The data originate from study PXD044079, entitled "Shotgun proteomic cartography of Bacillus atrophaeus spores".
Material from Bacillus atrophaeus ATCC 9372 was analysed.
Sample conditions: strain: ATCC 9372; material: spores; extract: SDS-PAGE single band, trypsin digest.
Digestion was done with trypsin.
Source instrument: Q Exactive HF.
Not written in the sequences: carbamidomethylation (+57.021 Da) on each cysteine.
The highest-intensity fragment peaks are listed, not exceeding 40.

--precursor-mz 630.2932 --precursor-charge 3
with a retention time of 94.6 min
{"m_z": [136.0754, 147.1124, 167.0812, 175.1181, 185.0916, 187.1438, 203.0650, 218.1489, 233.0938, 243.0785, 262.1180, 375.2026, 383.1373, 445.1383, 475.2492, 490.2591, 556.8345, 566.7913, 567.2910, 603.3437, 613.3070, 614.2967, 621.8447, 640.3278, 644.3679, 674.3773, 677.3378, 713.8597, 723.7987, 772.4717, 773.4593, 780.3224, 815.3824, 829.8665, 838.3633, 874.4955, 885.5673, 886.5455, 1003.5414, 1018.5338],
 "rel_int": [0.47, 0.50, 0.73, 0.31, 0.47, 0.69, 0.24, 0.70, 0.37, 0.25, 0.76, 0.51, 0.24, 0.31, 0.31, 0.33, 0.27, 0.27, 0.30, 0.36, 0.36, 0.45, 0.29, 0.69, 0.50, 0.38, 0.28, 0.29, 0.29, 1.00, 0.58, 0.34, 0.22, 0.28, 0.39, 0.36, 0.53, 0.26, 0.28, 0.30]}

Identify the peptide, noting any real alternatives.
1. EMSDFFEETVAKGAEAK: 0.99

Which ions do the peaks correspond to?
y1 +K 147.1124
y2 +A 218.1489
y5 +GAE 475.2492
y6 +K 603.3437
y7 +A 674.3773
y9 +TV 874.4955
y10 +E 1003.5414
y11++ +E 566.7913
y12++ +F 640.3278
y13++ +F 713.8597
b2-H2O 243.0785
b4-H2O 445.1383
a2 233.0938
y11++ isotope 567.2910

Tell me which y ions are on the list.
y1, y2, y5, y6, y7, y9, y10, y11, y12 and y13.